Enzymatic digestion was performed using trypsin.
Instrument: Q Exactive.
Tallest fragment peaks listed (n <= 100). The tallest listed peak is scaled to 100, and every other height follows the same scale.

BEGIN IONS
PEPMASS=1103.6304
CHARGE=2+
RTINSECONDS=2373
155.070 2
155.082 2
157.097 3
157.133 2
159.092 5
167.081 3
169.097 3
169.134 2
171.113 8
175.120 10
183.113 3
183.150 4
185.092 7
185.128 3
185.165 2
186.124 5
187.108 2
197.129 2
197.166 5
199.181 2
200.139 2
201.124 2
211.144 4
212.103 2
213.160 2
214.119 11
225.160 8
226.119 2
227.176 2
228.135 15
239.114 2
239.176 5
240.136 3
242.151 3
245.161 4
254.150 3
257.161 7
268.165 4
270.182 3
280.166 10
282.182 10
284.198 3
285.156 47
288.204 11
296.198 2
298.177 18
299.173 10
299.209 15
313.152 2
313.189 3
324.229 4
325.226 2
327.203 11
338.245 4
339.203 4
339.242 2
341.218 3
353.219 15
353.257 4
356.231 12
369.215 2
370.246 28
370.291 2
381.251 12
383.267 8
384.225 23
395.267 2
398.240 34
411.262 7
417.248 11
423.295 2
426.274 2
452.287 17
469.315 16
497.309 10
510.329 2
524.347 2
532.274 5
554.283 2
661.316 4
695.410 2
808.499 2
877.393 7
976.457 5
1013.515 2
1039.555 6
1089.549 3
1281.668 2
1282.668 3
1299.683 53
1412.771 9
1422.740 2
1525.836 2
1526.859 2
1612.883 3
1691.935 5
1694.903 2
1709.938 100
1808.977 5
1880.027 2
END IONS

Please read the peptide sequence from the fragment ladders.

Precursor m/z 1103.6304 at 2+ works out to 2205.246 Da neutral mass.

y ladder as read from the C-terminus, with water plus a proton (19.018) as the base:
y1 175.120: +156.102 = R
y2 288.204: +113.084 = L/I
y3 417.248: +129.044 = E
y4 532.274: +115.026 = D
y5 661.316: +129.042 = E
y7 877.393: +216.077 = possibly C + L/I, or D + T, or E + S
y8 976.457: +99.064 = V
y9 1089.549: +113.092 = L/I
y11 1299.683: +210.134 = possibly L/I + P
y12 1412.771: +113.088 = L/I
y14 1612.883: +200.112 = possibly L/I + S, or T + V
y15 1709.938: +97.055 = P
y17 1880.027: +170.089 = possibly A + V, or G + L/I
Gap from the last y ion to MH+: 326.23 = a gap that this step does not resolve

Reading from the N-terminal end, the b series starts at a proton (1.007):
b2 171.113: +170.106 = possibly A + V, or G + L/I
b3 228.135: +57.022 = G
b4 327.203: +99.068 = V
b5 398.240: +71.037 = A
b6 497.309: +99.069 = V

So far the sequence reads (170.106 Da)GVAVP(200.112 Da)L(210.134 Da)LV(216.077 Da)EDELR, with masses in place of the unread parts. I and L are not distinguished.

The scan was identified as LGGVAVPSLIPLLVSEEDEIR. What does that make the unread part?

LG accounts for the 170.106 gap (calc. 170.106).
SL accounts for the 200.112 gap (calc. 200.116).
PL accounts for the 210.134 gap (calc. 210.137).
SE accounts for the 216.077 gap (calc. 216.075).
Whole peptide: calculated 2205.226 Da, measured 2205.246.

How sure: fairly high
Fragment ions:
- 175.120: y1+
- 288.204: y2+
- 417.248: y3+
- 532.274: y4+
- 661.316: y5+
- 877.393: y7+
- 976.457: y8+
- 1089.549: y9+
- 1299.683: y11+
- 1412.771: y12+
- 1612.883: y14+
- 1709.938: y15+
- 1880.027: y17+
- 171.113: b2+
- 228.135: b3+
- 327.203: b4+
- 398.240: b5+
- 497.309: b6+
- 1281.668: y11-H2O+
- 1691.935: y15-H2O+
- 200.139: a3+
- 299.209: a4+
- 370.246: a5+
- 469.315: a6+
- 157.097: int GV
- 167.081: int PS-H2O
- 169.097: int VS-H2O
- 169.134: int VP-CO
- 183.113: int SL-H2O
- 183.150: int IP-CO
- 185.092: int PS
- 185.165: int LV-CO
- 187.108: int VS
- 197.129: int VP
- 199.181: int LI-CO
- 201.124: int SL
- 211.144: int IP
- 213.160: int LV
- 214.119: int GGV
- 227.176: int LI
- 268.165: int AVP
- 270.182: int VAV
- 280.166: int PSL-H2O
- 285.156: int GGVA
- 298.177: int PSL
- 324.229: int LIP
- 411.262: int PSLI
- 423.295: int PLLV
- 510.329: int PLLVS
- 1282.668: y11-H2O+ M+1